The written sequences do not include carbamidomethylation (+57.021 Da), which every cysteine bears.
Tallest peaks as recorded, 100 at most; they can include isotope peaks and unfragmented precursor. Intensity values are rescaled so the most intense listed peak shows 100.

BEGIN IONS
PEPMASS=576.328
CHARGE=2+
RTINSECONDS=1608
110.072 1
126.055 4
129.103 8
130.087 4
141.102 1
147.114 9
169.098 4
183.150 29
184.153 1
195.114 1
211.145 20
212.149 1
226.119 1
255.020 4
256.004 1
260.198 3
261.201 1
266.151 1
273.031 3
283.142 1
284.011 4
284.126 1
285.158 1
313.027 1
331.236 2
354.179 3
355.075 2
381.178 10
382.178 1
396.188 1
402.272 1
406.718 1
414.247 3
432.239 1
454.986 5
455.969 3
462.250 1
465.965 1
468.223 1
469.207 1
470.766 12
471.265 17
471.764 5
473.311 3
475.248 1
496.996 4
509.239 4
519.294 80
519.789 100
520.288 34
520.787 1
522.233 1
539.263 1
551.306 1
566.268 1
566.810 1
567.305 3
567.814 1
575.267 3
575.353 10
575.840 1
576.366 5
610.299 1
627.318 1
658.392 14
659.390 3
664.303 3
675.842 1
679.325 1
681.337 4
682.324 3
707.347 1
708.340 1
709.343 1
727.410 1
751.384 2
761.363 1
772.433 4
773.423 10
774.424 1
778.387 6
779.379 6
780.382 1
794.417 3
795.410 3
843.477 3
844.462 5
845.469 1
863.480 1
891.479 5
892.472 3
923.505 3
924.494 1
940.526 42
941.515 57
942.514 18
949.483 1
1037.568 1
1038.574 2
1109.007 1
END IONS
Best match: IPPAN[Deamidated]GQAAAIK (confidence 0.99)
Mods: deamidation on N5 | Chemical formula: C51H86N14O16 | Calculated monoisotopic mass: 1150.6346 Da | Share of listed intensity explained: 57% | Protein: 3'-5' RNA helicase YTHDC2 (YTHDC2, Q9H6S0) | Position in protein: 1017-1028 | Measured neutral mass: 1150.641 Da
Ions assigned: 129.103 = y1-H2O; 130.087 = y1-NH3; 141.102 = PA-CO internal; 147.114 = y1; 169.098 = PA internal; 183.150 = a2; 184.153 = a2 13C; 195.114 = PP internal; 211.145 = b2; 212.149 = b2 13C; 260.198 = y2; 261.201 = y2 13C; 266.151 = PPA internal; 284.126 = PAN[Deamidated] internal; 331.236 = y3; 381.178 = PPAN[Deamidated] internal; 402.272 = y4; 469.207 = PAN[Deamidated]GQ internal; 471.265 = y10^2; 471.764 = y10^2 13C; 473.311 = y5; 519.789 = y11^2; 520.288 = y11^2 13C; 520.787 = y11^2 13C2; 567.814 = p-NH3^2; 658.392 = y7; 659.390 = y7 13C; 773.423 = y8; 774.424 = y8 13C; 844.462 = y9; 845.469 = y9 13C; 924.494 = y10-NH3; 941.515 = y10; 942.514 = y10 13C; 1038.574 = y11

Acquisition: Organism: Homo sapiens. Peptides were generated by digestion with trypsin. Fragmentation by HCD.